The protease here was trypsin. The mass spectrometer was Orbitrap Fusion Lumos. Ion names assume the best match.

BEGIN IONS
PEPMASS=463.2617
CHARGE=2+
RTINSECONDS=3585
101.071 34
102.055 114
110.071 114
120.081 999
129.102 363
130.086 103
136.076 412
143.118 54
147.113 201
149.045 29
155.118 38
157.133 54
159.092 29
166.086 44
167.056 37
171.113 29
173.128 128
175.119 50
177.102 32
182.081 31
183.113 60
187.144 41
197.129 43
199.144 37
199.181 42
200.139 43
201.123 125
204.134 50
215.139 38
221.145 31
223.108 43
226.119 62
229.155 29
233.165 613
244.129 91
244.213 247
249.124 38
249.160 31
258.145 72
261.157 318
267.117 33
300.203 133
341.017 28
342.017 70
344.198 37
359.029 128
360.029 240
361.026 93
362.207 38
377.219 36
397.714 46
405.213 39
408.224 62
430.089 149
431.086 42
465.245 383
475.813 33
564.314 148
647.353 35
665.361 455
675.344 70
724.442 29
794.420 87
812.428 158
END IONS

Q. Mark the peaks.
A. immonium F 120.08 | y1-H2O 129.10 | y1-NH3 130.09 | y1 147.11 | internal TV-CO 173.13 | internal TV-H2O 183.11 | internal TV 201.12 | a2 233.17 | y2-NH3 244.13 | internal FT 249.12 | internal TVG 258.15 | b2 261.16 | b3-H2O 344.20 | b3 362.21 | y7-H2O^2+ 397.71 | internal FTVG 405.21 | y3 408.22 | y4 465.25 | y5 564.31 | b6-H2O 647.35 | b6 665.36 | y7-H2O 794.42 | y7 812.43

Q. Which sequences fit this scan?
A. LFTVGFNK (prob. 0.99)

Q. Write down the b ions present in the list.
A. b2, b3 and b6.

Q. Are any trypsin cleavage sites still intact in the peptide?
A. Count: 0.

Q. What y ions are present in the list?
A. y1, y3, y4, y5 and y7.

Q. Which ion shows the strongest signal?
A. It is immonium F at m/z 120.081: the immonium ion of phenylalanine.